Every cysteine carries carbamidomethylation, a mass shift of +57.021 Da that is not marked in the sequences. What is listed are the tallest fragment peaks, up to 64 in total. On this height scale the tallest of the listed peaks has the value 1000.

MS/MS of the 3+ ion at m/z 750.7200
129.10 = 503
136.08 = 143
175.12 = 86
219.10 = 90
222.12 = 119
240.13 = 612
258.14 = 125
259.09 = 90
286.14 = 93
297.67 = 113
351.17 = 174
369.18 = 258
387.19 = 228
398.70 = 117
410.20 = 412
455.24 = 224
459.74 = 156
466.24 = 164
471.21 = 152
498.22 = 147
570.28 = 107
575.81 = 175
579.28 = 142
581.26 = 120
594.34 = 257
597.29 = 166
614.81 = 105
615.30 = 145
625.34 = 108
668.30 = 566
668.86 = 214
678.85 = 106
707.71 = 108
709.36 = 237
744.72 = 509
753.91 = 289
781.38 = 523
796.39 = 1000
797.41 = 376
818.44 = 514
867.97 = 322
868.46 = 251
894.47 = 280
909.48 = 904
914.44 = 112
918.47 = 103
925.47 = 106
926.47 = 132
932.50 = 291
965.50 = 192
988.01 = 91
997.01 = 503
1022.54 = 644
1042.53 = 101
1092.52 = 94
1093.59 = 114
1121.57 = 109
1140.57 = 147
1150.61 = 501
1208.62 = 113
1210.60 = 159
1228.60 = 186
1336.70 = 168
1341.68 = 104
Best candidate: no confident match
Precursor neutral mass: 2249.138 Da

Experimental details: Sample: Homo sapiens. Precursors were fragmented using HCD.